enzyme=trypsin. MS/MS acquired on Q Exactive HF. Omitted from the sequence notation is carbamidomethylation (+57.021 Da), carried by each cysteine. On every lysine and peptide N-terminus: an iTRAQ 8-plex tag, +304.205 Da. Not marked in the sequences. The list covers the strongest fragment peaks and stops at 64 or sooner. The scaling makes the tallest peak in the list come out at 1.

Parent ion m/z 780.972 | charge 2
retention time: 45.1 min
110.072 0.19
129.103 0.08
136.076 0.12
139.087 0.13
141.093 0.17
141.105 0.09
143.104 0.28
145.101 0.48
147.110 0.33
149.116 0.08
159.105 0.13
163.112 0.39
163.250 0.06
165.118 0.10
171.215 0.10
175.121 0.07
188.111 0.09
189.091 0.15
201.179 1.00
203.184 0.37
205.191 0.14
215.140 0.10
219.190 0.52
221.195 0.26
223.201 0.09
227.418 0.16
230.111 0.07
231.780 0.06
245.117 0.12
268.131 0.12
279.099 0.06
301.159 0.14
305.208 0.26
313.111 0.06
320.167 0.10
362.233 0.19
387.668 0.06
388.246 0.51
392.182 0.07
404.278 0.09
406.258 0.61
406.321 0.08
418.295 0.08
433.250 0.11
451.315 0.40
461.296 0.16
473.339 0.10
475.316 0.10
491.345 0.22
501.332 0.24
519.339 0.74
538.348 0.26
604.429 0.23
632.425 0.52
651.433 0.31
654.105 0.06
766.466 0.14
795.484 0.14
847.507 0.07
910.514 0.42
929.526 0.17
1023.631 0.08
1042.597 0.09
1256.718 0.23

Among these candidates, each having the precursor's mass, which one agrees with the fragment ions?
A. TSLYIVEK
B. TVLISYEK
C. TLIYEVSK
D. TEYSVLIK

Candidate C: TLIYEVSK.

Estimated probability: 0.98
Fragment assignments:
mz,ion
451.315,y1 +K
538.348,y2 +S
766.466,y4 +EV
929.526,y5 +Y
1042.597,y6 +I
406.258,b1 +T
519.339,b2 +L
632.425,b3 +I
795.484,b4 +Y
501.332,b2-18
491.345,a2
604.429,a3
392.182,internal YEV
136.076,immonium Y
305.208,cleaved tag